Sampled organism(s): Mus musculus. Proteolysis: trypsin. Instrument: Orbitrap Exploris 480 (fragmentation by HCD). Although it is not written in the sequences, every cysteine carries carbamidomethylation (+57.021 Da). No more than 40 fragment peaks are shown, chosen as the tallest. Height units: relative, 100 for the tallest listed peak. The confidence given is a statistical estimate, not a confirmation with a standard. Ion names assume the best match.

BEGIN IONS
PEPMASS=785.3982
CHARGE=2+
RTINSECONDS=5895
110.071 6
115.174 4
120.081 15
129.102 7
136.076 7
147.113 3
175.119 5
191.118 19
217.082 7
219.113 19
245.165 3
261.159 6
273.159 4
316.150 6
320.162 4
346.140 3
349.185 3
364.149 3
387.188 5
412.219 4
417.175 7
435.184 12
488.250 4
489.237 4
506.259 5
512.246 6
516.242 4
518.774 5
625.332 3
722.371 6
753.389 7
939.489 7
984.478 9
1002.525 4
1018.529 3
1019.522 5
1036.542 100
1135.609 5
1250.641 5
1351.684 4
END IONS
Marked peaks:
y1 +R 175.119
y3 +SS 349.185
y4 +Y 512.246
y5 +I 625.332
y6 +Q 753.389
y8 +SV 939.489
y9 +P 1036.542
y9²⁺ 518.774
y10 +V 1135.609
y11 +D 1250.641
y12 +T 1351.684
b2 +AF 219.113
b3 +T 320.162
b4 +D 435.184
y9-H2O 1018.529
y9-NH3 1019.522
b4-H2O 417.175
b5-H2O 516.242
a2 191.118
int TD 217.082
int TDV 316.150
int FTD-H2O 346.140
int FTD 364.149
int PSVQ 412.219
imm F 120.081
imm Y 136.076
Ranking:
1. AFTDVPSVQIYSSR: 99%
Mods: none
Precursor error: -1.0 ppm
Explained intensity: 80%
Backbone bonds with an ion: 10 of 13
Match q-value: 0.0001
From protein: CLIP-associating protein 2 (Clasp2, Q8BRT1)
Position in protein: 79-92
Species: Mus musculus
Measured neutral mass: 1568.782 Da
Order not fixed by the main ion series: A1-F2, S7-V8